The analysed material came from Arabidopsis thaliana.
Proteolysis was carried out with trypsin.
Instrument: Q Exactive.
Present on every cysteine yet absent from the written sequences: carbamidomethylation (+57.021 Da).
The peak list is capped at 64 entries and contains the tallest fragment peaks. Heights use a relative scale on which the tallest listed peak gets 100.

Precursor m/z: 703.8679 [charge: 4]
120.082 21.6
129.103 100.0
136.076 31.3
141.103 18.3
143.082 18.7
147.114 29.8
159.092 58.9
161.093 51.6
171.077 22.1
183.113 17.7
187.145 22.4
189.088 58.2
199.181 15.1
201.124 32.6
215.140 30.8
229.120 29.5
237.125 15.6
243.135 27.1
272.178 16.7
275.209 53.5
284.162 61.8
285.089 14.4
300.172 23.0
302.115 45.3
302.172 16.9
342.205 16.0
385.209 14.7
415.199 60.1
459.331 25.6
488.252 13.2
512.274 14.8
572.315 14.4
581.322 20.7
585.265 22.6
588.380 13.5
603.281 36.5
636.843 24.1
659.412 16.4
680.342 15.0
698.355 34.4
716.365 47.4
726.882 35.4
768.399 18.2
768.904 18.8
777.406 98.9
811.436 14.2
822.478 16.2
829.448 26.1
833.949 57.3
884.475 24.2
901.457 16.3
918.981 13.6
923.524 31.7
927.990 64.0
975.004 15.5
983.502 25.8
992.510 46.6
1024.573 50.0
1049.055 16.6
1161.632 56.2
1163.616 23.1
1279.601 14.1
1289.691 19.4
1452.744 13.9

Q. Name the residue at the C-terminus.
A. K, that is, lysine.

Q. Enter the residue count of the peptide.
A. Its length is 24 residues.

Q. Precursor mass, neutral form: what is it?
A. Mass (neutral) 2811.442 Da, computed as (m/z − 1.00728) × 4.

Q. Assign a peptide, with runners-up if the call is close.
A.
1. TSLWDLLESTLTYQHTTYAEAIKK 99%

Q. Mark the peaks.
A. 147.114 y(1)+, 275.209 y(2)+, 459.331 y(4)+, 588.380 y(5)+, 659.412 y(6)+, 822.478 y(7)+, 923.524 y(8)+, 1024.573 y(9)+, 1161.632 y(10)+, 581.322 y(10)++, 1289.691 y(11)+, 1452.744 y(12)+, 726.882 y(12)++, 777.406 y(13)++, 833.949 y(14)++, 884.475 y(15)++, 927.990 y(16)++, 992.510 y(17)++, 1049.055 y(18)++, 189.088 b(2)+, 302.172 b(3)+, 488.252 b(4)+, 603.281 b(5)+, 716.365 b(6)+, 829.448 b(7)+, 129.103 y(1)-H2O+, 572.315 y(10)-H2O++, 768.399 y(13)-H2O++, 918.981 y(16)-H2O++, 983.502 y(17)-H2O++, 171.077 b(2)-H2O+, 284.162 b(3)-H2O+, 585.265 b(5)-H2O+, 698.355 b(6)-H2O+, 811.436 b(7)-H2O+, 161.093 a(2)+, 183.113 internal-SL-H2O, 187.145 internal-TL-CO, 201.124 internal-SL, 215.140 internal-TL, 229.120 internal-DL, 243.135 internal-LE, 272.178 internal-LW-CO, 300.172 internal-LW, 302.115 internal-WD, 342.205 internal-DLL, 385.209 internal-AEAI, 415.199 internal-LWD, 136.076 imm Y, 159.092 imm W, 768.904 y(13)-H2O++ 13C